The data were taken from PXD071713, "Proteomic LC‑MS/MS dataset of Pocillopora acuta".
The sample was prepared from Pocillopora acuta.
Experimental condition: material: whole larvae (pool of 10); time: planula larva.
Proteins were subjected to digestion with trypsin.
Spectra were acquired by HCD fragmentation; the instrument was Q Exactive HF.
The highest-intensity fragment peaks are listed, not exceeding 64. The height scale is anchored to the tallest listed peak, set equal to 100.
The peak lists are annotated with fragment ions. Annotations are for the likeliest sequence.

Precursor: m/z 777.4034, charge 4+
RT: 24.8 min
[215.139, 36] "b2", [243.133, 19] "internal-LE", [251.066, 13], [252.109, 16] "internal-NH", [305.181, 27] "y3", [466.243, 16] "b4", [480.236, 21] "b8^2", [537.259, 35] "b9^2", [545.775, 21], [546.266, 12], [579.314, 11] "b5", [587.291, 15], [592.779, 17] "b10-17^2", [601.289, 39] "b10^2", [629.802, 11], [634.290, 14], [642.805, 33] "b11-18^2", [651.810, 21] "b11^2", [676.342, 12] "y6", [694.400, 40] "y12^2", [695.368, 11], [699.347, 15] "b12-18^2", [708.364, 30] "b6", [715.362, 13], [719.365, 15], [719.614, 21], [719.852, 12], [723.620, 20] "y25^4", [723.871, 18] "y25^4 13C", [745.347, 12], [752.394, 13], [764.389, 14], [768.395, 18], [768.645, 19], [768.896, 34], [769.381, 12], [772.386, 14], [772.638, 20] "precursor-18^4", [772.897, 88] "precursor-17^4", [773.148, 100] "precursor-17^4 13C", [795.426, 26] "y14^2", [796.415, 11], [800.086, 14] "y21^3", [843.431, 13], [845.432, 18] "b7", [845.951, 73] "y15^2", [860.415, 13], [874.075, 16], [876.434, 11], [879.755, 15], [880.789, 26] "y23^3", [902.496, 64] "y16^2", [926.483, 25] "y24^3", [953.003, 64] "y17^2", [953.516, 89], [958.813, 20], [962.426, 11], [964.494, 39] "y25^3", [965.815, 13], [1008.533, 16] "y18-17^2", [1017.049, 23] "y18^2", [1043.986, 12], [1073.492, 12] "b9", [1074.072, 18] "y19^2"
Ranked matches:
* TINHLEHNNQTLTSDKNRLTVELESAK as its M+1 isotope - confident
Mods: none; Formula: C130H217N41O47; Explained intensity: 67%; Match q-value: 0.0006; From protein: Uncharacterized protein (pdam_00001018, A0A3M6T619); Neutral mass: 3105.584 Da (M+1 peak); Residues the ladder does not order: T1-I2, S14-D15, K16-V21, E22-E24, S25-K27